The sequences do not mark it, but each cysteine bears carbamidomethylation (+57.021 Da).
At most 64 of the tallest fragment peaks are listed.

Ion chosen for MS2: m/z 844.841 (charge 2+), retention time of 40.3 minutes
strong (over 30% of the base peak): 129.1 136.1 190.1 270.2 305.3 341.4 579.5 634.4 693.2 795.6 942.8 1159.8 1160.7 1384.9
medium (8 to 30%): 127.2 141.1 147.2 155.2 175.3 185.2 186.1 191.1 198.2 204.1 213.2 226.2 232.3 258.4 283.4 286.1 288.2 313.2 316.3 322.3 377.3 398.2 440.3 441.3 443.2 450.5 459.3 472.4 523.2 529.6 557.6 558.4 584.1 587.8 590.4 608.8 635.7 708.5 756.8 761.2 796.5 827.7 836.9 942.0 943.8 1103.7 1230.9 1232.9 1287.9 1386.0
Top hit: [Acetyl]-M[Oxidation]DPGAGCFSEEQFR [secure, 99%]
Calculated mass: 1687.6607 Da
Share of listed intensity explained: 49%
Bond coverage: 12 of 13
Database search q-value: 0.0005
Assigned peaks: 175.3 (y1), 190.1 (b1), 305.3 (b2), 322.3 (y2), 441.3 (b4-H2O), 450.5 (y3), 459.3 (b4), 579.5 (y4), 693.2 (y12^2), 708.5 (y5), 795.6 (y6), 796.5 (y6 isotope), 942.8 (y7), 943.8 (y7 isotope), 1159.8 (y9), 1160.7 (y9 isotope), 1230.9 (y10), 1287.9 (y11), 1384.9 (y12), 1386.0 (y12 isotope)

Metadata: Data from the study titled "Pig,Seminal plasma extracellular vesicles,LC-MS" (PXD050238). Material from Sus scrofa domesticus was analysed. Sample conditions: strain: Yorkshire; material: seminal plasma extracellular vesicles; extract: ultracentrifugation-isolated vesicles, urea lysis, FASP trypsin digest. Peptides were produced with trypsin as the protease. Run on Orbitrap Fusion, fragmented with HCD. Fragments were measured at unit resolution, so match them within 0.5 m/z.